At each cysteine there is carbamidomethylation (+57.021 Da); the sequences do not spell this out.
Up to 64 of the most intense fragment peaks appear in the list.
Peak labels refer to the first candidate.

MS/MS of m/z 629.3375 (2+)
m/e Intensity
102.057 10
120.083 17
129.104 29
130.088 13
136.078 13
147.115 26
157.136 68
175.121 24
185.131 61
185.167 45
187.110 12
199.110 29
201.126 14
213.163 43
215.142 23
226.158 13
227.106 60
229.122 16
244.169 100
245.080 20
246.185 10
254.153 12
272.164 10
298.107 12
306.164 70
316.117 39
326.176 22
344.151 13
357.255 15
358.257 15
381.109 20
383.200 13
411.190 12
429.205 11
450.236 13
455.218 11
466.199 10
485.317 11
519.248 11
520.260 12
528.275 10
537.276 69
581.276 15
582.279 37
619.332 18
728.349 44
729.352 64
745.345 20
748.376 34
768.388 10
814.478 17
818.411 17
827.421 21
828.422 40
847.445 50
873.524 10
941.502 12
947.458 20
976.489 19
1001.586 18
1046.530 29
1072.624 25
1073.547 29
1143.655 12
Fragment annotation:
y2	306.164
y9++	537.276
a2	157.136
b2	185.131
y7	847.445
y6	748.376
y9	1073.547
y1	175.121
int(PEV)	326.176
y8	976.489
y5	619.332
y4	520.260
int(PEVE)	455.218
Imm-E	102.057
y9-H2O++	528.275
Possible peptides:
- ALPEVEVVDMR: very strong
Modifications: none
Chemical formula: C54H92N14O18S
Calculated mass: 1256.6435 Da
Precursor error: +13.5 ppm
Observed mass: 1256.660 Da
Likely also present: EDALVFMSTSR (2+), giving b2 245.080, b3 316.117, b4 429.205, y4 450.236, y5 581.276, y6 728.349, y7 827.421

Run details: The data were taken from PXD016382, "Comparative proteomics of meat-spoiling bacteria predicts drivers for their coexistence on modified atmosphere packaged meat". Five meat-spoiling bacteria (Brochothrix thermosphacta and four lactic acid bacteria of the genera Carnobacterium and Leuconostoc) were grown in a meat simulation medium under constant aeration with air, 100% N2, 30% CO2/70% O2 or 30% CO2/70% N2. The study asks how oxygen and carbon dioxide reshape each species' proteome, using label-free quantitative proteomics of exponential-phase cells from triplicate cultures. Conditions of this sample: material: bacterial cells; medium: meat simulation medium; time: exponential growth phase. Digestion enzyme: trypsin. Instrument used: Q Exactive HF-X. Fragmentation used: HCD.